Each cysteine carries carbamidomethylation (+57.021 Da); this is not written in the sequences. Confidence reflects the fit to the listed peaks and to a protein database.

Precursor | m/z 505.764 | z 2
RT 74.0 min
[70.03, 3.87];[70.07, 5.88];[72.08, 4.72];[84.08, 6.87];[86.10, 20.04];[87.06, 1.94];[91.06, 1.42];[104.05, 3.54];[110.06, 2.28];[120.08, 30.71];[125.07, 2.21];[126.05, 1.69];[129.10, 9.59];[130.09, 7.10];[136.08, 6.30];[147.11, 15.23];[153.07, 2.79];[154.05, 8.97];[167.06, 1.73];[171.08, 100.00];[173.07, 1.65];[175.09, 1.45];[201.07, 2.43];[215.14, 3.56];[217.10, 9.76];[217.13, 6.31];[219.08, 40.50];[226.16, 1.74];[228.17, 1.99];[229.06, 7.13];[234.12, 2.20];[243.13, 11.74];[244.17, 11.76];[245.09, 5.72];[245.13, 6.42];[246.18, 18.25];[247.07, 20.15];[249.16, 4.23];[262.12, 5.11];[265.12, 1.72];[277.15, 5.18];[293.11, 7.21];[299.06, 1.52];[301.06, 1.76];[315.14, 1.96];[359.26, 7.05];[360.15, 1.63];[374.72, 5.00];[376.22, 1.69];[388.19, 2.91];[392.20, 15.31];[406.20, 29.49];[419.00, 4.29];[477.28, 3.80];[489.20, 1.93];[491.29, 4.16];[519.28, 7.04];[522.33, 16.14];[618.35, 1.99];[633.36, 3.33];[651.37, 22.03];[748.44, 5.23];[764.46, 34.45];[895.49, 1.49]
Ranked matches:
1. N[Deamidated]MLEYIVK, confident, 99%
Mods: deamidation on N1
Elemental formula: C46H75N9O14S
Monoisotopic mass: 1009.5154 Da
Share of listed intensity explained: 49%
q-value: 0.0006
Taxon: Segatella baroniae
Neutral mass: 1009.513 Da
Residues whose order the peaks leave open: none
Matched peaks:
219.08: a_2
764.46: y_6
406.20: LEY internal
651.37: y_5
247.07: b_2
86.10: immonium L/I
246.18: y_2
522.33: y_4
147.11: y_1
129.10: y_1-H2O
229.06: b_2-H2O
130.09: y_1-NH3
359.26: y_3
519.28: LEYI internal
84.08: immonium K-NH3
136.08: immonium Y
72.08: immonium V
104.05: immonium M
633.36: y_5-H2O
388.19: LEY-H2O internal
228.17: y_2-H2O
489.20: b_4
376.22: YIV internal
895.49: y_7

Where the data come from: Sample: Segatella baroniae B14. Recorded for this sample: strain: B14; material: cells; medium: M2-B. The peptides come from proteins digested with trypsin. Spectra from Q Exactive HF, fragmentation method HCD.